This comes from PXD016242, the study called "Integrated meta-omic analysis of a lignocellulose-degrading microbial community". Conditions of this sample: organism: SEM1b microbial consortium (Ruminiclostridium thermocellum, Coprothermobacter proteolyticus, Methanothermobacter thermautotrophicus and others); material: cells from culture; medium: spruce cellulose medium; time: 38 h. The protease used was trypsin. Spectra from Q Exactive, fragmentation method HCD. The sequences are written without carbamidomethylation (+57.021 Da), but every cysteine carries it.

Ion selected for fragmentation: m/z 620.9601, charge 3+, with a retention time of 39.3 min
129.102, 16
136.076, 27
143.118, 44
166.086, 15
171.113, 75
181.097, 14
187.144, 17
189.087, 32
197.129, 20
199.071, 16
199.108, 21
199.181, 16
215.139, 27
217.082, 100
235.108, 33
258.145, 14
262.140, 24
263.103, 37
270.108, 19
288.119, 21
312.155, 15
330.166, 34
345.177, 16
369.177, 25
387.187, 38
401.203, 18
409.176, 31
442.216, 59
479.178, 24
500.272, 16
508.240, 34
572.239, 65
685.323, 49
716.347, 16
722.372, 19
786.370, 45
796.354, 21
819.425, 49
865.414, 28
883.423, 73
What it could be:
1) VASEITDFDPTLYM(+15.99)DK, probability 99%
Chemical formula: C82H125N17O30S
Calculated mass: 1859.8499 Da
Error: +4.6 ppm
Cleavages seen: 11 of 15
From protein: 3-oxoacyl-[acyl-carrier-protein] synthase 2 (fabF, L7VRH8)
Observed mass: 1859.858 Da
Order not shown by the fragments: V1-A2, T6-D7, F8-D9, D15-K16
Identified fragments: 262.140 [y2+] | 409.176 [y3+] | 572.239 [y4+] | 685.323 [y5+] | 786.370 [y6+] | 883.423 [y7+] | 442.216 [y7++] | 171.113 [b2+] | 258.145 [b3+] | 387.187 [b4+] | 500.272 [b5+] | 716.347 [b7+] | 129.102 [y1-H2O+] | 345.177 [y3-CH4SO+] | 508.240 [y4-CH4SO+] | 722.372 [y6-CH4SO+] | 819.425 [y7-CH4SO+] | 865.414 [y7-H2O+] | 369.177 [b4-H2O+] | 143.118 [a2+] | 181.097 [int(PT-H2O)] | 187.144 [int(IT-CO)] | 189.087 [int(SE-CO)] | 197.129 [int(IT-H2O)] | 199.071 [int(SE-H2O)] | 199.108 [int(PT)] | 215.139 [int(IT)] | 217.082 [int(SE)] | 235.108 [int(DF-CO)] | 263.103 [int(DF)] | 270.108 [int(ASE-H2O)] | 288.119 [int(ASE)] | 312.155 [int(SEI-H2O)] | 330.166 [int(SEI)] | 401.203 [int(ASEI)] | 479.178 [int(TDFD)] | 136.076 [immonium Y]